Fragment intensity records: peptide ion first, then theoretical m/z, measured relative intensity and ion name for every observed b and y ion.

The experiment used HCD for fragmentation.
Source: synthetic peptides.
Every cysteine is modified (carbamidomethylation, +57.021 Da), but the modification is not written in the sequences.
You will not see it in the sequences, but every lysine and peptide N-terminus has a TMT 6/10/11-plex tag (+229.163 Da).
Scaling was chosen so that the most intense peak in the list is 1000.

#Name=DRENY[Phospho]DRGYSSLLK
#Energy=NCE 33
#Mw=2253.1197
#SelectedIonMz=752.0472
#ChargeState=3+
345.197 [490] [b1] 376.276 [360] [y1] 489.360 [220] [y2] 501.298 [120] [b2] 551.724 [50] [b6(2+)]
576.851 [1000] [y8(2+)] 602.444 [100] [y3] 629.774 [240] [b7(2+)] 634.364 [30] [y9(2+)] 658.285 [60] [b8(2+)]
689.476 [160] [y4] 739.817 [120] [b9(2+)] 744.384 [60] [b4] 755.879 [70] [y10(2+)] 776.508 [140] [y5]
812.900 [220] [y11(2+)] 877.422 [90] [y12(2+)] 883.391 [80] [b12(2+)] 939.571 [60] [y6] 939.933 [80] [b13(2+)]
955.472 [250] [y13(2+)] 996.593 [110] [y7] 1102.440 [210] [b6]

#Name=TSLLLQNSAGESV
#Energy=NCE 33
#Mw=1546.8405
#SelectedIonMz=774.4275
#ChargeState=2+
118.086 [70] [y1] 205.118 [360] [y2] 331.218 [40] [b1] 334.161 [30] [y3] 391.182 [30] [y4]
418.250 [60] [b2] 462.219 [30] [y5] 531.334 [310] [b3] 644.418 [1000] [b4] 757.502 [850] [b5]
885.561 [550] [b6] 999.604 [200] [b7] 1086.636 [170] [b8] 1157.673 [110] [b9] 1214.694 [70] [b10]
1343.737 [50] [b11]

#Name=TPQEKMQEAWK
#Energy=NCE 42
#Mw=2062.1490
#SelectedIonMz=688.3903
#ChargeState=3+
331.218 [1000] [b1] 376.276 [950] [y1] 521.818 [160] [b5(2+)] 556.329 [80] [b3] 562.355 [450] [y2]
587.339 [80] [b6(2+)] 633.392 [410] [y3] 651.368 [110] [b7(2+)] 685.372 [140] [b4] 689.899 [70] [y7(2+)]
715.889 [160] [b8(2+)] 751.408 [80] [b9(2+)] 754.421 [80] [y8(2+)] 762.435 [180] [y4] 818.450 [50] [y9(2+)]
844.448 [130] [b10(2+)] 866.976 [220] [y10(2+)] 890.493 [120] [y5] 1021.534 [160] [y6]

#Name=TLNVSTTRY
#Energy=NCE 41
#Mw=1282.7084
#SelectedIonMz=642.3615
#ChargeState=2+
182.081 [60] [y1] 331.218 [380] [b1] 338.182 [80] [y2] 439.230 [60] [y3] 444.302 [290] [b2]
540.278 [30] [y4] 551.825 [110] [b8(2+)] 558.345 [1000] [b3] 627.310 [80] [y5] 657.413 [420] [b4]
744.445 [290] [b5] 840.421 [120] [y7] 845.493 [100] [b6] 946.541 [80] [b7] 953.505 [170] [y8]

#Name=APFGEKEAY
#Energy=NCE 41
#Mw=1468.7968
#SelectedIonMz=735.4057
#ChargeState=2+
182.081 [40] [y1] 301.207 [1000] [b1] 398.260 [100] [b2] 544.829 [60] [b6(2+)] 545.328 [150] [b3]
602.350 [130] [b4] 609.350 [180] [b7(2+)] 644.869 [50] [b8(2+)] 731.393 [250] [b5] 739.419 [340] [y4]
868.461 [100] [y5] 925.483 [470] [y6] 1072.551 [240] [y7] 1169.604 [960] [y8]

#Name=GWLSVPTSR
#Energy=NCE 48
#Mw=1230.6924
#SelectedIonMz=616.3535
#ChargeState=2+
175.119 [880] [y1] 262.151 [210] [y2] 287.192 [900] [b1] 363.199 [40] [y3] 460.251 [530] [y4]
473.271 [1000] [b2] 559.320 [80] [y5] 586.355 [770] [b3] 646.352 [150] [y6] 673.387 [900] [b4]
759.436 [90] [y7] 772.456 [110] [b5] 945.515 [30] [y8]

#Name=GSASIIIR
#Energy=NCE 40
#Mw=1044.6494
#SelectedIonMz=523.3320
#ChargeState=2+
175.119 [1000] [y1] 287.192 [70] [b1] 288.203 [90] [y2] 301.205 [20] [y5(2+)] 374.224 [60] [b2]
401.287 [60] [y3] 445.261 [120] [b3] 532.293 [710] [b4] 645.377 [840] [b5] 672.440 [40] [y6]
758.461 [360] [b6] 759.472 [150] [y7] 871.545 [80] [b7]